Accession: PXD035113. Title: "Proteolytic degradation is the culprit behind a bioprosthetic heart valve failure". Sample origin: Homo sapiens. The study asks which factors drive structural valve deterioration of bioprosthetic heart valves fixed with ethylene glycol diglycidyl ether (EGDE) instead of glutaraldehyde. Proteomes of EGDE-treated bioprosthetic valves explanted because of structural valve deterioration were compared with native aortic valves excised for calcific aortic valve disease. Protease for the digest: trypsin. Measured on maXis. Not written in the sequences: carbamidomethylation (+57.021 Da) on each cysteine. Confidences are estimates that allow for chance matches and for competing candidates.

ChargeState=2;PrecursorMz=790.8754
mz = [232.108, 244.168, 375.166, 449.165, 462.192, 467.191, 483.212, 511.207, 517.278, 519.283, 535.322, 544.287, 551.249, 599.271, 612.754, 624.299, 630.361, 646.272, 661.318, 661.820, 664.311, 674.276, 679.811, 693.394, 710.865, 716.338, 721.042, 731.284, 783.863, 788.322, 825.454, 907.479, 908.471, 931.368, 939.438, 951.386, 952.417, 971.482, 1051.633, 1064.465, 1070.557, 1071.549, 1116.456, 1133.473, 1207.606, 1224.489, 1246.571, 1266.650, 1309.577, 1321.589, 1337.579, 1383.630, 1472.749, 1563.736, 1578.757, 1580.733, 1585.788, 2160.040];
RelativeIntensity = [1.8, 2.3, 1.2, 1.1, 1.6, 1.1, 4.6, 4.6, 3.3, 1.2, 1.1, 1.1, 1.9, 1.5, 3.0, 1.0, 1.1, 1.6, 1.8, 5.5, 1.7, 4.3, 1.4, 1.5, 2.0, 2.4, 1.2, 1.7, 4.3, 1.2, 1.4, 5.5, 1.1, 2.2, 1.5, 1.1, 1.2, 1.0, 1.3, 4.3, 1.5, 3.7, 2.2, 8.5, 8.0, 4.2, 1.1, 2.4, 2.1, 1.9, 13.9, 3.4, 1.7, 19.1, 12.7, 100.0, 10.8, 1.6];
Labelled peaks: a2 232.108; y2 244.168; b8-H2O 2+ 467.191; a4 483.212; b4 511.207; y4 517.278; b10 2+ 612.754; y5 630.361; y11 2+ 661.318; b5 674.276; y12 2+ 710.865; b6 731.284; b7 788.322; y8 907.479; b8 951.386; b9 1064.465; y10 1207.606; b10 1224.489; b11 1337.579; precursor 1580.733
Peptide call: CVNHYGGYLCLPK 0.99
PTMs: only the fixed ones; Calculated monoisotopic mass: 1579.7276 Da; Error: +5.5 ppm; Intensity explained: 60%; Bond coverage: 11 of 12; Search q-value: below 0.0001; Measured neutral mass: 1579.736 Da; Residues the ladder does not order: P12-K13